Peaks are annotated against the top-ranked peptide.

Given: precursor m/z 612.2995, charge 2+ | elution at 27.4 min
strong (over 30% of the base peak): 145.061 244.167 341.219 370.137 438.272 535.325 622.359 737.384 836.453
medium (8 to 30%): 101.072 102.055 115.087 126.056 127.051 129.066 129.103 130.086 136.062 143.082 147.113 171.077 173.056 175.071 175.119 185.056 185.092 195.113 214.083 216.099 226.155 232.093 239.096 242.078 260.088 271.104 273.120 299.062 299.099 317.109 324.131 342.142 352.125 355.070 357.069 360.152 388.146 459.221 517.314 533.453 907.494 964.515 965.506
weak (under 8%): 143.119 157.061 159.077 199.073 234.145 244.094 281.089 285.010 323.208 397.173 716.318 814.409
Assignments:
  147.113 y1
  244.167 y2
  341.219 y3
  438.272 y4
  535.325 y5
  622.359 y6
  737.384 y7
  836.453 y8
  907.494 y9
  964.515 y10
  173.056 b2
  260.088 b3
  317.109 b4
  388.146 b5
  129.103 y1-H2O
  130.086 y1-NH3
  226.155 y2-H2O
  323.208 y3-H2O
  242.078 b3-H2O
  299.099 b4-H2O
  370.137 b5-H2O
  145.061 a2
  232.093 a3
  360.152 a5
  101.072 GA-CO internal
  129.066 GA internal
  185.092 SP internal
  195.113 PP internal
  216.099 SGA internal
  273.120 GSGA internal
  397.173 DSPP internal
Top candidate: N[Deamidated]GSGAVDSPPPPK
Confidence: almost certain, 98%
Chemical formula: C52H82N14O20; Monoisotopic mass: 1222.5830 Da; Error: +1.2 ppm; Share of listed intensity explained: 72%; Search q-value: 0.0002; Protein's organism: Drosophila melanogaster; Precursor neutral mass: 1222.584 Da

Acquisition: Sampled organism(s): Drosophila melanogaster. Proteins were digested with trypsin. Precursors were fragmented using HCD; instrument: Q Exactive.